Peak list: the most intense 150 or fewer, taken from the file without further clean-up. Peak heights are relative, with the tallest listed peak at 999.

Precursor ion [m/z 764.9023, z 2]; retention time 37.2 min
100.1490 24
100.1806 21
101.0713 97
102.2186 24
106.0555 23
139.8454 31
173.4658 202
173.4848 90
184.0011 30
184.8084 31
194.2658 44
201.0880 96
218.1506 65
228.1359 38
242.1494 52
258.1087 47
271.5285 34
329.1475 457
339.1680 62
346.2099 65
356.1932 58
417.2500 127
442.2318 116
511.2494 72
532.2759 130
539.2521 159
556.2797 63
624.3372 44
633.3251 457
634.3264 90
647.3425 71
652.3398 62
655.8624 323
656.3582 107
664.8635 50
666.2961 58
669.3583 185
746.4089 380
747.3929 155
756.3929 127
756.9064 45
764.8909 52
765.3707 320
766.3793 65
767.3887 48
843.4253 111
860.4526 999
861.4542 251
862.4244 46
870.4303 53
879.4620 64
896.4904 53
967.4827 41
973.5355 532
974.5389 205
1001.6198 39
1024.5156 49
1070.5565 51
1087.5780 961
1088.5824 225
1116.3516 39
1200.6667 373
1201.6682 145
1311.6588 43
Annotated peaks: 218.1506 is y2, 346.2099 is y3, 417.2500 is y4, 532.2759 is y5, 633.3251 is y6, 746.4089 is y7, 860.4526 is y8, 973.5355 is y9, 1087.5780 is y10, 1200.6667 is y11, 664.8635 is y12++, 201.0880 is b2, 329.1475 is b3, 442.2318 is b4, 556.2797 is b5, 669.3583 is b6, 896.4904 is b8, 1311.6588 is b12, 843.4253 is y8-NH3, 1070.5565 is y10-NH3, 655.8624 is y12-H2O++, 539.2521 is b5-NH3, 652.3398 is b6-NH3, 879.4620 is b8-NH3, 756.3929 is parent-NH3++, 228.1359 is internal LN, 242.1494 is internal QL, 258.1087 is internal EQ, 356.1932 is internal QLN, 101.0713 is immonium Q, 634.3264 is y6 iso1, 656.3582 is y12-H2O++ iso1, 861.4542 is y8 iso1, 974.5389 is y9 iso1, 1088.5824 is y10 iso1, 1201.6682 is y11 iso1
Peptide: AEQLNLNLTDAQAK
Est. probability: 99%
Formula: C64H109N19O24
Calculated mass: 1527.7893 Da
Precursor mass error: +0.5 ppm
Matched intensity: 80%
Bond coverage: 11 of 13
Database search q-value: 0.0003
Protein's organism: Schizosaccharomyces japonicus
Precursor neutral mass: 1527.790 Da

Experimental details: This sample is of Schizosaccharomyces japonicus origin. Experimental condition: material: vegetative cells; genotype: Pab2-TurboID fusion; treatment: bait: Pab2-TurboID proximity labeling; extract: streptavidin enrichment of biotinylated proteins. Proteins were proteolysed with trypsin. Instrument and fragmentation method: Orbitrap Fusion, HCD.